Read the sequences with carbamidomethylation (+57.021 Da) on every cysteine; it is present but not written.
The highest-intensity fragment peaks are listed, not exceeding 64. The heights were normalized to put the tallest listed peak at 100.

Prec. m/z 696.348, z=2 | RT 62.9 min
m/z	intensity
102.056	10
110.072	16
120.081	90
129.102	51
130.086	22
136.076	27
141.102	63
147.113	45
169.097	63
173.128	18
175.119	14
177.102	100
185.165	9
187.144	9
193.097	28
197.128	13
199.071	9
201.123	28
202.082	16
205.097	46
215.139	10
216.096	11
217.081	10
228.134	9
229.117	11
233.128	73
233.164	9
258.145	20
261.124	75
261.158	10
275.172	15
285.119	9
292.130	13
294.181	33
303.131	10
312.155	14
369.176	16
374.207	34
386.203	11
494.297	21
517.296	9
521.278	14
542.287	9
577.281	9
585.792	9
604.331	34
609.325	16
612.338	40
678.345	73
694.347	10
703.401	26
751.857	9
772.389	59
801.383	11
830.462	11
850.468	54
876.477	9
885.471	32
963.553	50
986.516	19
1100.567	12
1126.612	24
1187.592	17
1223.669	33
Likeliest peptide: GFSNTIYN[Deamidated]SIFK
Est. probability: 99%
Chemical formula: C65H94N14O20
Intensity explained: 38%
Protein: Complex III subunit 9 (PSYICH_LOCUS9784, A0A9P0D172)
Organism: Psylliodes chrysocephalus
Labelled peaks:
102.056	10	?
110.072	16	?
120.081	90	imm(F)
129.102	51	y1-H2O
130.086	22	y1-NH3
136.076	27	imm(Y)
141.102	63	?
147.113	45	y1
169.097	63	?
173.128	18	?
175.119	14	?
177.102	100	a2
185.165	9	?
187.144	9	?
193.097	28	?
197.128	13	?
199.071	9	?
201.123	28	?
202.082	16	?
205.097	46	b2
215.139	10	?
216.096	11	?
217.081	10	?
228.134	9	?
229.117	11	?
233.128	73	?
233.164	9	?
258.145	20	?
261.124	75	?
261.158	10	?
275.172	15	?
285.119	9	int SNT-H2O
292.130	13	b3
294.181	33	y2
303.131	10	int SNT
312.155	14	?
369.176	16	?
374.207	34	?
386.203	11	?
494.297	21	y4
517.296	9	?
521.278	14	?
542.287	9	?
577.281	9	?
585.792	9	y10-NH3++
604.331	34	?
609.325	16	y5
612.338	40	?
678.345	73	?
694.347	10	?
703.401	26	?
751.857	9	?
772.389	59	y6
801.383	11	?
830.462	11	?
850.468	54	?
876.477	9	?
885.471	32	y7
963.553	50	?
986.516	19	y8
1100.567	12	y9
1126.612	24	?
1187.592	17	y10
1223.669	33	?

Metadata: The sample was prepared from Psylliodes chrysocephalus. Sample conditions: material: whole body, adult females (pool of 4). Digested with trypsin. Mass spectrometer Q Exactive, fragmentation HCD.